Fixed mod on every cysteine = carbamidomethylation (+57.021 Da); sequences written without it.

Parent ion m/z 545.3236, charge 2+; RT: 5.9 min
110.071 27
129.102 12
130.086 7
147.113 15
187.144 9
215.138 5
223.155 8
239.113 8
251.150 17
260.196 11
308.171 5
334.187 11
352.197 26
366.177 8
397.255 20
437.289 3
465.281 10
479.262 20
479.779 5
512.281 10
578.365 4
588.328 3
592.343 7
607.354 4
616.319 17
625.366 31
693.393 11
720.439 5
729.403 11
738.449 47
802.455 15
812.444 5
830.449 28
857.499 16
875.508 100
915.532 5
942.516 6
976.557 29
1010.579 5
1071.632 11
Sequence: LTHLIDHLK [99%]
Mods: none
Chemical formula: C50H84N14O13
Monoisotopic mass: 1088.6342 Da
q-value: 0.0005
Measured neutral mass: 1088.633 Da
Residues whose order the peaks leave open: none
Fragment annotation:
875.508  y7
738.449  y6
625.366  y5
976.557  y8
830.449  b7
110.071  imm. H
352.197  b3
397.255  y3
479.262  int(HLID)
251.150  int(HL)
857.499  y7-H2O
802.455  a7
147.113  y1
129.102  y1-H2O
260.196  y2
693.393  b6
334.187  b3-H2O
512.281  y4
465.281  b4
187.144  a2
223.155  int(HL-CO)
239.113  int(TH)
366.177  int(IDH)
130.086  y1-NH3
215.138  b2
812.444  b7-H2O
479.779  y8-H2O 2+
720.439  y6-H2O
607.354  y5-H2O
578.365  b5
437.289  a4

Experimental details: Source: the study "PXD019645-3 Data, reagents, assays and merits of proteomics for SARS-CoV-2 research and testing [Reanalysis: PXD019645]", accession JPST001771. Protease for the digest: trypsin. Tandem mass spectra were obtained on Orbitrap Fusion Lumos.